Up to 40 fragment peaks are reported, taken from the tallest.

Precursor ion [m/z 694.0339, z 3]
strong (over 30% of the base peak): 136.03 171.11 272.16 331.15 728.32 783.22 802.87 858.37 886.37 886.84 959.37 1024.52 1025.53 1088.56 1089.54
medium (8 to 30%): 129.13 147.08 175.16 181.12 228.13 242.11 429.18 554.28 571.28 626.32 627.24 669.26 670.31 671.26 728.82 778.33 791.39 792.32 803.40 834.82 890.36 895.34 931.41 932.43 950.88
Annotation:
171.11  b2
175.16  y1
778.33  y14^2
791.39  y7
834.82  y15^2
1088.56  y10
Rank 1: VAIQLNDTHPSIGVAELM[Oxidation]R [fairly confident, 90%]
Monoisotopic mass: 2079.0783 Da
Intensity explained: 17%
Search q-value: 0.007
Protein: Alpha-1,4 glucan phosphorylase (Tery_0218, Q119W7)
Residues whose order the peaks leave open: V1-A2, I3-Q4, N6-H9, P10-I12, G13-M18

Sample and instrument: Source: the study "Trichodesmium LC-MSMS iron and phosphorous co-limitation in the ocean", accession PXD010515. The sample was taken from Trichodesmium erythraeum IMS101. Conditions of this sample: strain: IMS101. enzyme=trypsin. Data were collected on Orbitrap Fusion. MS2 resolution: low (0.5 m/z tolerance).